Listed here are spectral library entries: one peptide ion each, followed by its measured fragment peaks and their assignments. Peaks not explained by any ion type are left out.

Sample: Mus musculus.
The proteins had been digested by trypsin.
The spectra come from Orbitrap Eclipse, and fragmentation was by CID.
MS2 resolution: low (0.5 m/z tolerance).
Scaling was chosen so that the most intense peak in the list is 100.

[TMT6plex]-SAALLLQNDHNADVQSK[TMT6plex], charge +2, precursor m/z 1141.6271
376.35 11 y1
388.16 14 b2
459.24 45 b3
463.33 21 y2
572.30 68 b4
591.40 33 y3
657.37 9 a5
685.38 80 b5
690.35 96 y4
798.46 71 b6
805.35 23 y5
859.43 6 y6-NH3
876.39 26 y6
912.41 13 y14++
926.58 45 b7
927.61 6 b7 13C
947.95 8 y15++
983.51 16 y16++
990.47 42 y7
1040.56 26 b8
1127.49 100 y8
1128.60 11 y8 13C
1155.60 56 b9
1156.48 8 b9 13C
1242.59 36 y9
1292.58 17 b10
1293.47 9 b10 13C
1339.67 8 y10-NH3
1356.53 44 y10
1357.65 9 y10 13C
1406.80 20 b11
1467.67 43 y11-NH3
1484.72 30 y11
1575.73 18 b13-NH3
1580.59 8 y12-NH3
1592.78 91 b13
1597.93 59 y12
1674.66 7 b14-NH3
1691.74 23 b14
1710.75 32 y13
1819.77 18 b15
1823.84 14 y14
Assignment confidence: 99%